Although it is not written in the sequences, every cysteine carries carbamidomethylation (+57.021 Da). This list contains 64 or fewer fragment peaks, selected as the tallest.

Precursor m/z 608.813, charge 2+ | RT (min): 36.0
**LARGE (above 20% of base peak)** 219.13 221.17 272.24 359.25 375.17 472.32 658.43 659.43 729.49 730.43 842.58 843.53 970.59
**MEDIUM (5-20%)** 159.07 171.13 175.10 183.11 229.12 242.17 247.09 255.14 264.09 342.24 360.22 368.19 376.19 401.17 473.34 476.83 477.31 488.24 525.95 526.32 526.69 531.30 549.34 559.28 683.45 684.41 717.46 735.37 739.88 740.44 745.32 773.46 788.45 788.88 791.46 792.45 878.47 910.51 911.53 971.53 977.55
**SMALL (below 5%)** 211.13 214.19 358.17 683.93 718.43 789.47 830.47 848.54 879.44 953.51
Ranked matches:
  DMQLAWISPR | very strong
Elemental formula: C54H85N15O15S; Monoisotopic mass: 1215.6070 Da; Source protein: Periplasmic ligand-binding sensor protein (Nmar_0363, A9A475); Protein's organism: Nitrosopumilus maritimus; Order not fixed by the main ion series: D1-M2
Assigned peaks:
  159.07 W immonium
  175.10 y1
  219.13 a2
  229.12 b2-H2O
  247.09 b2
  255.14 y2-NH3
  272.24 y2
  342.24 y3-NH3
  358.17 b3-NH3
  359.25 y3
  360.22 y3 isotope
  375.17 b3
  376.19 b3 isotope
  472.32 y4
  476.83 y8-H2O²⁺
  488.24 b4
  531.30 a5
  559.28 b5
  658.43 y5
  659.43 y5 isotope
  729.49 y6
  730.43 y6 isotope
  745.32 b6
  830.47 a7
  842.58 y7
  843.53 y7 isotope
  953.51 y8-NH3
  970.59 y8
  971.53 y8 isotope

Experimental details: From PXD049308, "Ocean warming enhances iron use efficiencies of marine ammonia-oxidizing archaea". Source organism: Nitrosopumilus maritimus SCM1. Conditions of this sample: strain: SCM1; material: whole cells; medium: trace metal clean medium with 1 mM ammonia. The proteins had been digested by trypsin. The data come from Orbitrap Fusion. Fragment tolerance: 0.5 m/z.